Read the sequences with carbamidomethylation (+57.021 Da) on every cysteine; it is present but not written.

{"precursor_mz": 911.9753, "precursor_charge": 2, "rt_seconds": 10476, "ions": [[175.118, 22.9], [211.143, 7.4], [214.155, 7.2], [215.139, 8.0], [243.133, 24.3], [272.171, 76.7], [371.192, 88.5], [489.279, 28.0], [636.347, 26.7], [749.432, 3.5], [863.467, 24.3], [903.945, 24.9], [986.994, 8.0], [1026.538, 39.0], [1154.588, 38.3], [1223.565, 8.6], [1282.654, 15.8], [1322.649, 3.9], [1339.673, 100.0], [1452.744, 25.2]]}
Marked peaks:
175.118  y1 +R
489.279  y4 +SQV
636.347  y5 +F
749.432  y6 +L
863.467  y7 +N
1026.538  y8 +Y
1154.588  y9 +Q
1282.654  y10 +Q
1339.673  y11 +G
1452.744  y12 +I
243.133  b2 +LE
371.192  b3 +Q
1322.649  y11-NH3
215.139  a2
ID: LEQIGQQYNLFSQVR (99%)
Error: -0.7 ppm; Bond coverage: 11 of 14; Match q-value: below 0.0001

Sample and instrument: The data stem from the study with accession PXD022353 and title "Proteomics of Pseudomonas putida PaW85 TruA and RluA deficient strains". Sample organism: Pseudomonas putida KT2440. Recorded for this sample: strain: PaW85 (KT2440 isogenic); material: whole cells; genotype: rluA deletion; medium: M9 glucose + casamino acids; time: mid-log phase. Cleavage enzyme: trypsin. Spectra from LTQ Orbitrap XL.